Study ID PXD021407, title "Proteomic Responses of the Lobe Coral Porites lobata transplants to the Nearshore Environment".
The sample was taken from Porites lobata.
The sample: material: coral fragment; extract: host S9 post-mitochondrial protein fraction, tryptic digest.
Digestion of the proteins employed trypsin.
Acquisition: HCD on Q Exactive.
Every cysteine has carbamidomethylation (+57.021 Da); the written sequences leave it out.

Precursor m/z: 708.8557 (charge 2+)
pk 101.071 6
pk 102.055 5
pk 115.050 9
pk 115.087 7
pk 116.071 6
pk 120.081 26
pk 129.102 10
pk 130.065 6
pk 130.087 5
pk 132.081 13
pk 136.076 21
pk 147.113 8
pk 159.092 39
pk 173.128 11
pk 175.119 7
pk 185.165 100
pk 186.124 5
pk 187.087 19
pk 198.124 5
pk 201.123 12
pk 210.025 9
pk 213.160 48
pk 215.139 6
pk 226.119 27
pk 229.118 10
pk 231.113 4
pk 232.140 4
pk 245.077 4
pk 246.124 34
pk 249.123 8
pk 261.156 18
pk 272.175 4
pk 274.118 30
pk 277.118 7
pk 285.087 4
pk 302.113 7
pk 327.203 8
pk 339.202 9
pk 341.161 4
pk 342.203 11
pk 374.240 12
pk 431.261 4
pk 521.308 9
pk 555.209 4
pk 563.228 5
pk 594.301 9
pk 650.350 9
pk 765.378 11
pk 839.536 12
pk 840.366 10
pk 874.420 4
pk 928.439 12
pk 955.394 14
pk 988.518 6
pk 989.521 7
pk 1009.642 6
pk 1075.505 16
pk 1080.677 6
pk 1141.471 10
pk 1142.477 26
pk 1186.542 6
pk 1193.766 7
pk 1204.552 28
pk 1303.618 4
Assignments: 102.055 (immonium E), 115.050 (GG internal), 120.081 (immonium F), 129.102 (y(1)-18), 130.087 (y(1)-17), 136.076 (immonium Y), 147.113 (y(1)), 185.165 (a(2)), 186.124 (y(2)-18), 201.123 (VE-28 internal), 213.160 (b(2)), 229.118 (VE internal), 245.077 (DE internal), 249.123 (EF-28 internal), 261.156 (y(3)), 277.118 (EF internal), 342.203 (b(3)), 374.240 (y(4)), 521.308 (y(5)), 555.209 (EFYD internal), 650.350 (y(6)), 765.378 (y(7)), 928.439 (y(8)), 1075.505 (y(9)), 1186.542 (y(10)-18), 1204.552 (y(10)), 1303.618 (y(11))
Interpretation: IVEFYDEFLGGK
How sure: 99%
Chemical formula: C68H97N13O20
Monoisotopic mass: 1415.6973 Da
Error: -0.3 ppm
Share of listed intensity explained: 51%
Bonds covered: 10 of 11
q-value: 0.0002
Protein's organism: Porites lobata
Stretches of unproven order: none